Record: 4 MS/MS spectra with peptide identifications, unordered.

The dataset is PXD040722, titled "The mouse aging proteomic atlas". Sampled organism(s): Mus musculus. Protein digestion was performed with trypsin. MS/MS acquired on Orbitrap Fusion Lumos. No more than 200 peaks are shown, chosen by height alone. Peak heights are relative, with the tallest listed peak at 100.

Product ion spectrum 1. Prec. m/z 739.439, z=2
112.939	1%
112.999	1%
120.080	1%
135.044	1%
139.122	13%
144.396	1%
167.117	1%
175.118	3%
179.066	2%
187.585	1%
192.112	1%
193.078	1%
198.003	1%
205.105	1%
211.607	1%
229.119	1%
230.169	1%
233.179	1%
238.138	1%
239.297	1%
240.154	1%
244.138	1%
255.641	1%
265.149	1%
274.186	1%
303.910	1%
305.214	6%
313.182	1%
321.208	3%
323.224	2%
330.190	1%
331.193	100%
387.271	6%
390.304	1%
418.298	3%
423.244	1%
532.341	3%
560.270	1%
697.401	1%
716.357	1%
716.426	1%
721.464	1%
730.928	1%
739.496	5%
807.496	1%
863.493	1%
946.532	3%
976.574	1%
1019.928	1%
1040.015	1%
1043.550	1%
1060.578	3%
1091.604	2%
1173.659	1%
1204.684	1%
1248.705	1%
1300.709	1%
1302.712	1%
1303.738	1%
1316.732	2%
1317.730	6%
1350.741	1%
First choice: (tmtpro)-LNPSFLDLVR (prob. 90%)
Molecular formula: C62[13C]7H113N15[15N]2O18; Backbone bonds with an ion: 8 of 9; Protein's organism: Mus musculus
Peak assignments: [(120.080, "immonium F"), (175.118, "y1"), (274.186, "y2"), (305.214, "intact tag"), (387.271, "y3"), (390.304, "a1"), (418.298, "b1"), (532.341, "b2"), (716.426, "b4"), (730.928, "precursor-NH3^2"), (863.493, "b5"), (946.532, "y8"), (976.574, "b6"), (1043.550, "y9-NH3"), (1060.578, "y9"), (1091.604, "b7"), (1204.684, "b8")]

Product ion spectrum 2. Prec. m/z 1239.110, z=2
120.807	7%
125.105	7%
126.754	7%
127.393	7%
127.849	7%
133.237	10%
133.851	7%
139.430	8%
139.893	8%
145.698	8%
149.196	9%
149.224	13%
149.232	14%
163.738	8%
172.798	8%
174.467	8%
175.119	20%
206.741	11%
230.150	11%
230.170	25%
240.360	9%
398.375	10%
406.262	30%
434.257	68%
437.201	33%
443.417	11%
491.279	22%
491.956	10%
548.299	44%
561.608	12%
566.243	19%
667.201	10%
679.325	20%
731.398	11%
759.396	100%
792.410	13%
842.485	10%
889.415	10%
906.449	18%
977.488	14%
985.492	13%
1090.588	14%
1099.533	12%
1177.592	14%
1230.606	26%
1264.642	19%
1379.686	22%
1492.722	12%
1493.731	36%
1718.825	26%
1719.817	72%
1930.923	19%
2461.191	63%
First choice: [+304.2071]-EGGPNPENNSSLANILELC[+45.9877]R (prob. 90%)
Protein's organism: Mus musculus
Peak assignments: [(175.119, "y1"), (406.262, "a1"), (434.257, "b1"), (437.201, "y3"), (491.279, "b2"), (548.299, "b3"), (566.243, "y4"), (679.325, "y5"), (731.398, "a5"), (759.396, "b5"), (792.410, "y6"), (889.415, "y7-NH3"), (906.449, "y7"), (977.488, "y8"), (985.492, "b7"), (1090.588, "y9"), (1099.533, "b8"), (1177.592, "y10"), (1230.606, "precursor-NH3^2"), (1264.642, "y11"), (1492.722, "y13"), (1718.825, "y15")]

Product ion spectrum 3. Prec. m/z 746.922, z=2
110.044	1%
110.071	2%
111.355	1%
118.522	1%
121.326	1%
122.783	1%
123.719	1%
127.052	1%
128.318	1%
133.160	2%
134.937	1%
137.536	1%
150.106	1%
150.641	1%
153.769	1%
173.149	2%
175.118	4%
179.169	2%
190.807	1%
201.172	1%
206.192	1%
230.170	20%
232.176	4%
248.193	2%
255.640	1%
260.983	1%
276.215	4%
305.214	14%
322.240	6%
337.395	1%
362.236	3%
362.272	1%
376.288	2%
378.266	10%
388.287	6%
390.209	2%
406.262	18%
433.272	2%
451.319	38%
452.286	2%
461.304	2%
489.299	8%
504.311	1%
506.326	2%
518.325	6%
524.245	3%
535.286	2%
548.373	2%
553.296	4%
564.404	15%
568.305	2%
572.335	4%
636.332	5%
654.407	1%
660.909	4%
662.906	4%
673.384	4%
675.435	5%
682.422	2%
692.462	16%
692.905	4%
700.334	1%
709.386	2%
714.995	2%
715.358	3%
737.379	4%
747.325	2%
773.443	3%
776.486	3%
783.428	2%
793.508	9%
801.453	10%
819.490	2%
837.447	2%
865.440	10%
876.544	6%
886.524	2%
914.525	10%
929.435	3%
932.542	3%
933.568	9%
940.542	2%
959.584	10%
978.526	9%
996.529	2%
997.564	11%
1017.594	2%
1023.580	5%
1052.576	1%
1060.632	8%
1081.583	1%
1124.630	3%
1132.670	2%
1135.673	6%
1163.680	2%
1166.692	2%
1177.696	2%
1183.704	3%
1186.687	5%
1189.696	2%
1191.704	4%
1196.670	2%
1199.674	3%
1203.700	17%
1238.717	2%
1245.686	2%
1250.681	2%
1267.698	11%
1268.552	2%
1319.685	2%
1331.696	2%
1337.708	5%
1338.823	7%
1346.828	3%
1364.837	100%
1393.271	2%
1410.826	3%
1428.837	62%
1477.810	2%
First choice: (tmtpro)-TM(ox)M(ox)TQLK(tmtpro) (prob. 99%)
Molecular formula: C51[13C]14H115N11[15N]4O19S2; Backbone bonds with an ion: 6 of 6; Protein's organism: Mus musculus
Peak assignments: [(305.214, "intact tag"), (378.266, "a1"), (406.262, "b1"), (451.319, "y1"), (489.299, "b2-CH4SO"), (535.286, "b2-H2O"), (553.296, "b2"), (564.404, "y2"), (636.332, "b3-CH4SO"), (675.435, "y3-NH3"), (692.462, "y3"), (700.334, "b3"), (737.379, "b4-CH4SO"), (776.486, "y4-NH3"), (793.508, "y4"), (865.440, "b5-CH4SO"), (876.544, "y5-CH4SO"), (929.435, "b5"), (940.542, "y5"), (978.526, "b6-CH4SO"), (1023.580, "y6-CH4SO")]

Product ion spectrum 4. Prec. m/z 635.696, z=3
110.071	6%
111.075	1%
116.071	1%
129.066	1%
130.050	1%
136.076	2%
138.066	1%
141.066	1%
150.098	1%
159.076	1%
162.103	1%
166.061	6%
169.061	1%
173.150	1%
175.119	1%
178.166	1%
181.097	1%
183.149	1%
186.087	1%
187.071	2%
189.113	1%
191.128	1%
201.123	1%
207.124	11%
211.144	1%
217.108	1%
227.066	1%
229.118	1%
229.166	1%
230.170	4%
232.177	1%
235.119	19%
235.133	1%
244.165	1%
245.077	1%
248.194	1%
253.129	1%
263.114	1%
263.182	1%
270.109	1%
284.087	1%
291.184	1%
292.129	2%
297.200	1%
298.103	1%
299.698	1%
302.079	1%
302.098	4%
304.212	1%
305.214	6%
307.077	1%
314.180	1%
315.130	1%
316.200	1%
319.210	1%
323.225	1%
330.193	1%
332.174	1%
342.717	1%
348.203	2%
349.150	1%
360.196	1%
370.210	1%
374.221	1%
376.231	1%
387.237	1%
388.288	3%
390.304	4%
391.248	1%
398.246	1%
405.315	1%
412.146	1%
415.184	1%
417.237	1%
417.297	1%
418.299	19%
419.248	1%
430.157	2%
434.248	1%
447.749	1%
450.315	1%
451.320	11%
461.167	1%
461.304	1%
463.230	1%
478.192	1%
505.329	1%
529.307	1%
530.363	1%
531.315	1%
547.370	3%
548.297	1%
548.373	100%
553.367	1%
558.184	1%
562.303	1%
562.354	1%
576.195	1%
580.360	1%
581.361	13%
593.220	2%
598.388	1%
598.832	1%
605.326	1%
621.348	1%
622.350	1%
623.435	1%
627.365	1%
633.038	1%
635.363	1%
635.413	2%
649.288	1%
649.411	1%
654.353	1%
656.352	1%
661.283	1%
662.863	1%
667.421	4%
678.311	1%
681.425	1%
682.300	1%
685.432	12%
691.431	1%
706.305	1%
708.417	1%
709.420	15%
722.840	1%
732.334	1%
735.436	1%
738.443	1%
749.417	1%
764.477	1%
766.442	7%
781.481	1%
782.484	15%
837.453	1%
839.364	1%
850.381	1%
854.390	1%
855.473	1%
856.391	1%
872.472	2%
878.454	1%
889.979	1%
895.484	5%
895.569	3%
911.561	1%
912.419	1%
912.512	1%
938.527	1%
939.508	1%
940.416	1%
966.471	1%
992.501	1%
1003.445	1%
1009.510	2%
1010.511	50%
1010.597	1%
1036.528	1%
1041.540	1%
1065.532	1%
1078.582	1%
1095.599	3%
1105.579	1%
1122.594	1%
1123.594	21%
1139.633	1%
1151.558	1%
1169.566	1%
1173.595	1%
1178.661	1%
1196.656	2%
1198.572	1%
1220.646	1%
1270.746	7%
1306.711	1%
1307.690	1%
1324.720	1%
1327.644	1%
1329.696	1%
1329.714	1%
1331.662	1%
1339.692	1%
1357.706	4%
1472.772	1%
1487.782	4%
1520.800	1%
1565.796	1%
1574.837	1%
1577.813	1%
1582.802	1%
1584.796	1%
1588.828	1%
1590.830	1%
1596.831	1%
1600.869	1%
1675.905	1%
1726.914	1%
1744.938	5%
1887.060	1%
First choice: (tmtpro)-IYQGEDLPHPK(tmtpro) (prob. 99%)
Molecular formula: C75[13C]14H139N17[15N]4O24; Backbone bonds with an ion: 10 of 10; Protein's organism: Mus musculus
Peak assignments: [(110.071, "immonium H"), (111.075, "immonium H iso1"), (136.076, "immonium Y"), (159.076, "internal GE-CO"), (169.061, "internal GE-H2O"), (183.149, "internal LP-CO"), (186.087, "internal QG"), (187.071, "internal GE"), (201.123, "internal DL-CO"), (207.124, "internal PH-CO"), (211.144, "internal LP"), (227.066, "internal ED-H2O"), (229.118, "internal DL"), (235.119, "internal PH"), (245.077, "internal ED"), (284.087, "internal GED-H2O"), (292.129, "internal YQ"), (302.098, "internal GED"), (305.214, "intact tag"), (315.130, "internal QGE"), (332.174, "internal PHP"), (348.203, "internal LPH"), (349.150, "internal YQG"), (390.304, "a1"), (415.184, "internal GEDL"), (418.299, "b1"), (430.157, "internal QGED"), (451.320, "y1"), (463.230, "internal DLPH"), (478.192, "internal YQGE"), (530.363, "y2-H2O"), (548.373, "y2"), (553.367, "a2"), (581.361, "b2"), (598.832, "y8^2"), (654.353, "y9-NH3^2"), (662.863, "y9^2"), (667.421, "y3-H2O"), (681.425, "a3"), (685.432, "y3"), (709.420, "b3"), (738.443, "a4"), (749.417, "b4-NH3"), (764.477, "y4-H2O"), (766.442, "b4"), (782.484, "y4"), (878.454, "b5-NH3"), (895.484, "b5"), (895.569, "y5"), (992.501, "b6-H2O"), (1010.511, "b6"), (1010.597, "y6"), (1095.599, "a7"), (1105.579, "b7-H2O"), (1123.594, "b7"), (1139.633, "y7"), (1196.656, "y8"), (1220.646, "b8"), (1306.711, "y9-H2O"), (1307.690, "y9-NH3"), (1324.720, "y9"), (1329.714, "a9"), (1339.692, "b9-H2O"), (1357.706, "b9"), (1487.782, "y10")]